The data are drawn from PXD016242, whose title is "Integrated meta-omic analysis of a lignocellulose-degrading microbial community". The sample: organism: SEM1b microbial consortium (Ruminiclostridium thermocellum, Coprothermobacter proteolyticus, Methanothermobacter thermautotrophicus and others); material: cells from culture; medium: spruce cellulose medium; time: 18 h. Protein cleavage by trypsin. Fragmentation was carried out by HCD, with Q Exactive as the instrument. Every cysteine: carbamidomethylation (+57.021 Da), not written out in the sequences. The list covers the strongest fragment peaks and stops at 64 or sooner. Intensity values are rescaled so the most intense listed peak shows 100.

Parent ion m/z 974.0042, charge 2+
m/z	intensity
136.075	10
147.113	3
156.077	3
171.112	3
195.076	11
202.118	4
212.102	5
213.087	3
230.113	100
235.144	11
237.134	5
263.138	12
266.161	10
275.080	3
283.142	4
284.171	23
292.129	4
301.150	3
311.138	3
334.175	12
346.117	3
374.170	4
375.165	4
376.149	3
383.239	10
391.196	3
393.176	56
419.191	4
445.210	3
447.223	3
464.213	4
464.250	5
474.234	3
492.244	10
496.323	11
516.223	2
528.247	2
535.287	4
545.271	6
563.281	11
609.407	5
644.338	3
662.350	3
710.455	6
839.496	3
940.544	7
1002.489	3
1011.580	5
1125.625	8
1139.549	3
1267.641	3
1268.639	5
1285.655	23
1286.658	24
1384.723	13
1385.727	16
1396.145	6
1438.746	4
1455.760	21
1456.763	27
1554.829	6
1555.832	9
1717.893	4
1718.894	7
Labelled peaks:
- y1 +K, 147.113
- y2 +H, 284.171
- y3 +V, 383.239
- y4 +L, 496.323
- y5 +L, 609.407
- y6 +T, 710.455
- y7 +E, 839.496
- y8 +T, 940.544
- y9 +A, 1011.580
- y10 +N, 1125.625
- y11 +C, 1285.655
- y12 +V, 1384.723
- y13 +A, 1455.760
- y14 +V, 1554.829
- y15 +Y, 1717.893
- b2 +TQ, 230.113
- b3 +Y, 393.176
- b4 +V, 492.244
- b5 +A, 563.281
- b6 +V, 662.350
- y2-H2O, 266.161
- y11-H2O, 1267.641
- y11-NH3, 1268.639
- y13-NH3, 1438.746
- b2-H2O, 212.102
- b2-NH3, 213.087
- b3-H2O, 375.165
- b3-NH3, 376.149
- b4-H2O, 474.234
- b5-H2O, 545.271
- b6-H2O, 644.338
- a2, 202.118
- a4, 464.250
- a5, 535.287
- internal VA, 171.112
- internal YV-CO, 235.144
- internal VH, 237.134
- internal YV, 263.138
- internal CN, 275.080
- internal QY, 292.129
- internal YVA, 334.175
- internal CNA, 346.117
- internal QYV, 391.196
- imm Y, 136.075
- y11+i, 1286.658
- y12+i, 1385.727
- y13+i, 1456.763
- y14+i, 1555.832
- y15+i, 1718.894
Proposed peptides:
- TQYVAVCNATETLLVHK - 99%
PTMs: only the fixed ones
Monoisotopic mass: 1945.9931 Da
Mass error: +0.4 ppm
Explained intensity: 90%
Backbone bonds with an ion: 15 of 16
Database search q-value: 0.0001
From protein: Gamma-glutamyl phosphate reductase (proA, A3DC22)
Protein positions: 246-262
Precursor neutral mass: 1945.994 Da